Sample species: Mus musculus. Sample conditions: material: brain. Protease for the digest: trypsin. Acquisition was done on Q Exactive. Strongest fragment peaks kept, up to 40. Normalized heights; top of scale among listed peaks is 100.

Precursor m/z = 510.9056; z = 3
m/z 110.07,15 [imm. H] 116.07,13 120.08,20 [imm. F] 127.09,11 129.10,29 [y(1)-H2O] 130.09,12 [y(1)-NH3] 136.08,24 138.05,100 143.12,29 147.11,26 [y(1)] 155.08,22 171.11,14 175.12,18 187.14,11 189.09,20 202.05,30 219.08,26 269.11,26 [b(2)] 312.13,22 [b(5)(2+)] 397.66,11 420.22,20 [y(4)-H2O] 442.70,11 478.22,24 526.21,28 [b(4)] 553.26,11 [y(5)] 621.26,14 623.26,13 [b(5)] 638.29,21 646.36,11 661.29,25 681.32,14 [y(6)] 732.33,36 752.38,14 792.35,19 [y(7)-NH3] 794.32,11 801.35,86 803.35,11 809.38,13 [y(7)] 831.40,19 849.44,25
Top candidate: MHQEPVQQDFSGK
Posterior probability: 99%
Modifications: none
Calculated mass: 1529.6933 Da
Error: +1.1 ppm
Bonds covered: 7 of 12
Measured neutral mass: 1529.695 Da
Cleavage: one end was not made by the enzyme